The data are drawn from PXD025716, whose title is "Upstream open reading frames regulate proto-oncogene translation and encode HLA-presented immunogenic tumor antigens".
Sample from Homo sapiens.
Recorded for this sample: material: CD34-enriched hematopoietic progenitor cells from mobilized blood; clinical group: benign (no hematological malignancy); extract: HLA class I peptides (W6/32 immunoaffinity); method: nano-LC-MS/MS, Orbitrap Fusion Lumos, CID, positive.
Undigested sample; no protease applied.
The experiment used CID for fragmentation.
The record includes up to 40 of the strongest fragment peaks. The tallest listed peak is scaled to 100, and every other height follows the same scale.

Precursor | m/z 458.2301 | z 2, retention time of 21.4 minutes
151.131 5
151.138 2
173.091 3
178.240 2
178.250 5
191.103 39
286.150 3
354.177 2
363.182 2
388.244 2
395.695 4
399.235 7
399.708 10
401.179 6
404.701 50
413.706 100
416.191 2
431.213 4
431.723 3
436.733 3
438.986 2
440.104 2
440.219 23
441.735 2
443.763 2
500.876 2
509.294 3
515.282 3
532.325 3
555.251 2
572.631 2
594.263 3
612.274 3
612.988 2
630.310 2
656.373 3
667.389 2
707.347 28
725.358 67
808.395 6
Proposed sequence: ERDPGGITA
Confidence: firm
PTMs: none
Chemical formula: C37H62N12O15
Calculated monoisotopic mass: 914.4458 Da
Error: -0.1 ppm
Cleavages seen: 6 of 8
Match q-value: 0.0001
Source protein: B-cell CLL/lymphoma 7 protein family member C (BCL7C, Q8WUZ0)
Organism: Homo sapiens
Neutral mass: 914.446 Da
Residues whose order the peaks leave open: E1-R2, P4-G5
Peak labels: 173.091 y2-H2O, 191.103 y2, 286.150 b2, 354.177 b7-H2O++, 363.182 b7++, 401.179 b3, 404.701 b8-H2O++, 413.706 b8++, 515.282 y6, 555.251 b5, 594.263 b6-H2O, 612.274 b6, 630.310 y7, 707.347 b7-H2O, 725.358 b7, 808.395 b8-H2O